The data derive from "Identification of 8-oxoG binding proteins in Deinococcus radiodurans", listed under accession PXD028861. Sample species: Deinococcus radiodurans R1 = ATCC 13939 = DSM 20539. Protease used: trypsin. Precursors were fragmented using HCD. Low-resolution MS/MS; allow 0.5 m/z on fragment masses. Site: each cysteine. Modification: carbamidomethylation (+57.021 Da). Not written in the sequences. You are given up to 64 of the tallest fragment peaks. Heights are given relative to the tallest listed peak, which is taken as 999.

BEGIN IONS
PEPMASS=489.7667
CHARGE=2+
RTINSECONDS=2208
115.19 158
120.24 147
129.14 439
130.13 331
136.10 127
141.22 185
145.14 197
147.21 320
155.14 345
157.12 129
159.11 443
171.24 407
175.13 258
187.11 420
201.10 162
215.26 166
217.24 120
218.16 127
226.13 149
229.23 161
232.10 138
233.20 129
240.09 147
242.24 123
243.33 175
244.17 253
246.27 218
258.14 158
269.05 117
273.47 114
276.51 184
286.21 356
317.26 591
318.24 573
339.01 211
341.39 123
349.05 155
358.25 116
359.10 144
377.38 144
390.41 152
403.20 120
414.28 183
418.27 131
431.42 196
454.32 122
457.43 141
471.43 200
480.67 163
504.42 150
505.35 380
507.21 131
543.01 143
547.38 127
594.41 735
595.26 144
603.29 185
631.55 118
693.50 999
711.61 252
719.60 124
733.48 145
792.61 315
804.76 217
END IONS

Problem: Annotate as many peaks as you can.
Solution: 147.21 -> y1, 246.27 -> y2, 317.26 -> y3, 431.42 -> y4, 594.41 -> y5, 693.50 -> y6, 792.61 -> y7, 454.32 -> y8^2+, 187.11 -> b2, 286.21 -> b3, 733.48 -> b7, 129.14 -> y1-H2O, 229.23 -> y2-NH3, 414.28 -> y4-NH3, 159.11 -> a2, 258.14 -> a3, 136.10 -> immonium Y, 595.26 -> y5 isotope

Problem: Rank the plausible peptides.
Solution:
* ADVVYNAVK (confident)

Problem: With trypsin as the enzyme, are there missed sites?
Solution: Zero missed sites.

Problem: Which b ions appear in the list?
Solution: b2, b3 and b7.